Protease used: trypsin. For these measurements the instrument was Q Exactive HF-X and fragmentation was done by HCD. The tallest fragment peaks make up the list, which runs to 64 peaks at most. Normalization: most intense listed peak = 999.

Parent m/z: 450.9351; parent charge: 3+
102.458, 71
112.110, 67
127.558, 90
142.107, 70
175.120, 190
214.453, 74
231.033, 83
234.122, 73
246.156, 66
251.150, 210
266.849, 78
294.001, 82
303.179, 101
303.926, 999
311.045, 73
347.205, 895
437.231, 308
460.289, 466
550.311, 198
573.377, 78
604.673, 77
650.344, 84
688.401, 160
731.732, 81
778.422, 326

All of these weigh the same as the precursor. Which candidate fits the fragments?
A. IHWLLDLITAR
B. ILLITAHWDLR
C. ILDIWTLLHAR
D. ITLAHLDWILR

Select A (IHWLLDLITAR). Per candidate, the matched b and y ions number 10 for A, 1 for B, 2 for C and 1 for D.

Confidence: 0.99
What each peak is: 175.120 y1+, 246.156 y2+, 251.150 b2+, 347.205 y3+, 437.231 b3+, 460.289 y4+, 550.311 b4+, 573.377 y5+, 688.401 y6+, 778.422 b6+